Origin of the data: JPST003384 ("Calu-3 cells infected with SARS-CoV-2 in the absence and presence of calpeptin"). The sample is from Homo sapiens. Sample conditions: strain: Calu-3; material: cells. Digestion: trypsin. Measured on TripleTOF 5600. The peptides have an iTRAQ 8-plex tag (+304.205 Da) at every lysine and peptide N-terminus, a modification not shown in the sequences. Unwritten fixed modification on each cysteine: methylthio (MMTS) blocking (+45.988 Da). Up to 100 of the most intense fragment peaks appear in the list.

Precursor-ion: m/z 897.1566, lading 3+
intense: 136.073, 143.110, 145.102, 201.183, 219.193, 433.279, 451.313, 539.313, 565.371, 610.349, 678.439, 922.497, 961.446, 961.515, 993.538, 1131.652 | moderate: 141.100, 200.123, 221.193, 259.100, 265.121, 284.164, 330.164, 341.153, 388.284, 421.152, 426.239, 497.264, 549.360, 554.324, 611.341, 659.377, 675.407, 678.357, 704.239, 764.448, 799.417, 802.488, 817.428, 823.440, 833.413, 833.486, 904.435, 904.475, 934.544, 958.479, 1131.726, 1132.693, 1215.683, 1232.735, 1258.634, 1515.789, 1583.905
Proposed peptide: SFAPGSAALSTYTPENLLNK (0.90)
Modifications: only the fixed ones; Monoisotopic mass: 2688.4584 Da; Precursor mass error: -3.9 ppm; Bonds covered: 9 of 19; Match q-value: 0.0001; From protein: Protein LRATD2 (LRATD2, Q96KN1); Residues: 96-115; Taxon: Homo sapiens; Neutral mass: 2688.448 Da; Stretches of unproven order: S1-F2, P4-A7, L9-Y12, P14-L17
Fragment matches: y1 at 451.313, y2 at 565.371, y3 at 678.439, y7 at 1131.652, y8 at 1232.735, b2 at 539.313, b3 at 610.349, b7 at 922.497, b8 at 993.538, y8-NH3 at 1215.683, b7-H2O at 904.475, immonium Y at 136.073